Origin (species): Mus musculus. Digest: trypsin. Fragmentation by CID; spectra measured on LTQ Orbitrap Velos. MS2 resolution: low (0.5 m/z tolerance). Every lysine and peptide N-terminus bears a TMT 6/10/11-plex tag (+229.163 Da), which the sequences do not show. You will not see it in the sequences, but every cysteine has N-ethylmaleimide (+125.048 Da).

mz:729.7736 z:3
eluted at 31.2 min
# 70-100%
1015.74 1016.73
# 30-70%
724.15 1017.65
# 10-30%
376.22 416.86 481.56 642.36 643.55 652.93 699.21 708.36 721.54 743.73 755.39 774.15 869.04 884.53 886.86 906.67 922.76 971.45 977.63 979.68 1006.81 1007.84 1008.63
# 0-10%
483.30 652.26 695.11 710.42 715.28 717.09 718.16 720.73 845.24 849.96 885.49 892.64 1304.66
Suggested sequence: NANLIEVNEEVKK, 99%
Monoisotopic mass: 2186.2879 Da | Error: +5.0 ppm | Cleavages seen: 8 of 12 | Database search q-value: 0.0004 | Neutral mass: 2186.299 Da | Order not shown by the fragments: N3-L4, V7-E9, V11-K12
Ions assigned: 376.22: y1; 416.86: y3 2+; 481.56: y4 2+; 483.30: b7-H2O 2+; 642.36: b4; 652.26: y7 2+; 717.09: y8 2+; 724.15: p-H2O 3+; 755.39: b5; 884.53: b6; 885.49: b6 iso1; 886.86: y11 2+; 906.67: b12 2+; 922.76: y12 2+